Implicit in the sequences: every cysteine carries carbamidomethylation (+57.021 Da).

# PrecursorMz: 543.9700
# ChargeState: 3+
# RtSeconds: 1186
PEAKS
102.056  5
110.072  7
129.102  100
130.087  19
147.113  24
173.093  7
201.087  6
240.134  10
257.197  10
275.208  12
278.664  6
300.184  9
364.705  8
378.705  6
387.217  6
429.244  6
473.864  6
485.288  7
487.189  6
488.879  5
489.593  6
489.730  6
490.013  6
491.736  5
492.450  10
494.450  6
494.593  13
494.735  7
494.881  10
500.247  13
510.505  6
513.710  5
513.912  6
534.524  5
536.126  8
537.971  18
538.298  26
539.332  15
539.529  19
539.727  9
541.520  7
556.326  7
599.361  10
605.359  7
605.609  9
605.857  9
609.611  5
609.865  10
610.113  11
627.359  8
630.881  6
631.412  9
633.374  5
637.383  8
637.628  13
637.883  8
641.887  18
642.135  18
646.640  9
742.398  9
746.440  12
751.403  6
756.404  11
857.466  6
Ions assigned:
mz,ion
102.056,imm E
129.102,y1-H2O
130.087,y1-NH3
147.113,y1
257.197,y2-H2O
275.208,y2
278.664,b5++
378.705,b7++
429.244,y7-NH3++
485.288,b4
491.736,b9-NH3++
500.247,b9++
537.971,p-H2O+++
538.298,p-NH3+++
556.326,b5
599.361,a6
627.359,b6
631.412,y5
742.398,b13++
746.440,y6
756.404,b7
857.466,y7-NH3
Possible identities:
1. RAKEAAEQDVEKKK	secure, 99%
Calculated mass: 1628.8846 Da; Source protein: Large ribosomal subunit protein eL13 (RPL13, P26373); Taxon: Homo sapiens; Residues the ladder does not order: R1-E4, V10-K12

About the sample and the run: The sample under study is from Homo sapiens. Fragmentation method: HCD.